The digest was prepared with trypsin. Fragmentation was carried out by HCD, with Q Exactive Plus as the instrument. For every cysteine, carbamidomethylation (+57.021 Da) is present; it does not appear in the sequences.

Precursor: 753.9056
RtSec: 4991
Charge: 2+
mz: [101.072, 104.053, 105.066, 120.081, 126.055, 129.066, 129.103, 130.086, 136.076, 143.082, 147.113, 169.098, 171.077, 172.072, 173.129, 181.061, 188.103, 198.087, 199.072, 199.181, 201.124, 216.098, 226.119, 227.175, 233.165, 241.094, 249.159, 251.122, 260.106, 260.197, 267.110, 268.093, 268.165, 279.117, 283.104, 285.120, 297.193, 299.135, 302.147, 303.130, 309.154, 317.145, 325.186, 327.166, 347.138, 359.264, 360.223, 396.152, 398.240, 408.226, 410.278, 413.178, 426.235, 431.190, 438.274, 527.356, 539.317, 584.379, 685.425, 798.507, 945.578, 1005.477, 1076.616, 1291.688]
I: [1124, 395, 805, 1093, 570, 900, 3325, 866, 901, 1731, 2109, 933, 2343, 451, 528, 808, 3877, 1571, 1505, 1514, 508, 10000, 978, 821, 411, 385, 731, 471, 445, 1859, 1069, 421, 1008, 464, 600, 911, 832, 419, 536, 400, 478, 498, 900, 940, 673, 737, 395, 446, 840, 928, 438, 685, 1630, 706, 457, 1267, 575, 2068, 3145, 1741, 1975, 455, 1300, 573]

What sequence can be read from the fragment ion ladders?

The precursor at m/z 753.9056, charge 2+, has a neutral mass of 1505.797 Da.

y series from the C-terminal end, starting value H2O + H+ (19.018):
y1 147.113: +128.095 = K
y2 260.197: +113.084 = L/I
y3 359.264: +99.067 = V
y5 527.356: +168.092 = tentatively A + P, order unknown
y6 584.379: +57.023 = G
y7 685.425: +101.046 = T
y8 798.507: +113.082 = L/I
y9 945.578: +147.071 = F
y10 1076.616: +131.038 = M
Taking the last y ion from MH+ leaves 430.19 = a gap, left open

From the N-terminus, the b series, with one proton (1.007) as its origin:
b2 216.098: +215.091 = tentatively N + T, or Q + S, order unknown
b3 303.130: +87.032 = S
b4 431.190: +128.060 = Q

These singly charged ions give only part of the sequence: <215.091>SQMFLTG<168.092>VLK. L stands for leucine or isoleucine, which have the same mass.

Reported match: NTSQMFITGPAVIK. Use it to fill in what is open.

Gap 215.091 -> NT (215.091)
Gap 168.092 -> PA (168.090)
The whole peptide comes to 1505.791 Da, against 1505.797 measured.

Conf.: 0.99
Identified fragments:
immonium Q	101.072
immonium M	104.053
immonium F	120.081
y1-H2O	129.103
y1-NH3	130.086
y1	147.113
int(PA)	169.098
a2	188.103
b2-H2O	198.087
b2-NH3	199.072
b2	216.098
int(GPA)	226.119
int(MF-CO)	251.122
int(QM)	260.106
y2	260.197
int(PAV)	268.165
int(MF)	279.117
b3-H2O	285.120
int(TSQ-H2O)	299.135
b3	303.130
int(TSQ)	317.145
int(GPAV)	325.186
int(TGPA)	327.166
int(SQM)	347.138
y3	359.264
b4-H2O	413.178
b4	431.190
y5	527.356
y6	584.379
y7	685.425
y8	798.507
y9	945.578
y10	1076.616